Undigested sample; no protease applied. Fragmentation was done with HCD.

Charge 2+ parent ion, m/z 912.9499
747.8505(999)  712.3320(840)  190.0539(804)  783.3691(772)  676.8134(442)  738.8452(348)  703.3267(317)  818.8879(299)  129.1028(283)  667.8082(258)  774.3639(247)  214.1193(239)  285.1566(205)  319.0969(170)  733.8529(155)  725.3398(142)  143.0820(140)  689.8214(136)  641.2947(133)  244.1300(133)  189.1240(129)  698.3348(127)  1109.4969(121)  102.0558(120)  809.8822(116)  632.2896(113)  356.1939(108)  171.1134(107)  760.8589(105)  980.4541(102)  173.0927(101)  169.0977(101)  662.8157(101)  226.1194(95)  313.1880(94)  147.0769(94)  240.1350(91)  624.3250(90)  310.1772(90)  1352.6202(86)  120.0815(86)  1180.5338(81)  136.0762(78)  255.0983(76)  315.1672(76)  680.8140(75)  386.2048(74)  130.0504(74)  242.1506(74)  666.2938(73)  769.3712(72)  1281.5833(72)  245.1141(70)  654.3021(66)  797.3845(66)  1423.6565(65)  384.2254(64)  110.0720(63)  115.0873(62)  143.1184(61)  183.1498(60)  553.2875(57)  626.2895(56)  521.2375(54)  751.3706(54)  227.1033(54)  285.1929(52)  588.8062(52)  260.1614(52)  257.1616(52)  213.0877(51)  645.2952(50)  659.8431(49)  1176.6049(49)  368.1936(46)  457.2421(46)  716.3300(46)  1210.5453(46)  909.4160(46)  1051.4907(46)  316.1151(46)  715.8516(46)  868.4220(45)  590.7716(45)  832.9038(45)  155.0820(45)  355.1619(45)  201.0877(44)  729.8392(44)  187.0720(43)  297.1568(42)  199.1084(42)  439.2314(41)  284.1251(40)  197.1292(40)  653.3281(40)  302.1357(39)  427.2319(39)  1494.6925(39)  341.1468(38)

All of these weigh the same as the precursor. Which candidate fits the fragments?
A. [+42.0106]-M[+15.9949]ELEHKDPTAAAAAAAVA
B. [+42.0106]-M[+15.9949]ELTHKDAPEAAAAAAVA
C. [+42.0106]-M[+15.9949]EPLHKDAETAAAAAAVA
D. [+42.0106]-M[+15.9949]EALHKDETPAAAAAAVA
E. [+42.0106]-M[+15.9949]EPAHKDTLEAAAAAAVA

Answer C: [+42.0106]-M[+15.9949]EPLHKDAETAAAAAAVA. Compare the matched b and y ions: 16 for A, 16 for B, 20 for C, 16 for D and 16 for E.

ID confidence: 99%
Peak labels:
747.8505,b14++
712.3320,b13++
190.0539,b1
783.3691,b15++
676.8134,b12++
738.8452,b14-H2O++
703.3267,b13-H2O++
818.8879,b16++
667.8082,b12-H2O++
774.3639,b15-H2O++
214.1193,internal AAA
285.1566,internal AAAA
319.0969,b2
143.0820,internal AA
641.2947,b11++
244.1300,internal KD
189.1240,y2
1109.4969,b9
102.0558,imm E
809.8822,b16-H2O++
632.2896,b11-H2O++
171.1134,y2-H2O
980.4541,b8
173.0927,internal TA
313.1880,y4-H2O
1352.6202,b12
255.0983,b2-CH4SO
315.1672,internal KDA
242.1506,y3-H2O
666.2938,b5
1281.5833,b11
1423.6565,b13
110.0720,imm H
115.0873,internal AA-CO
227.1033,internal EP
260.1614,y3
1210.5453,b10
909.4160,b7
316.1151,internal DAE
868.4220,b17++
155.0820,internal TA-H2O
201.0877,internal AE
187.0720,internal DA
199.1084,internal EP-CO
284.1251,internal AET-H2O
302.1357,internal AET
1494.6925,b14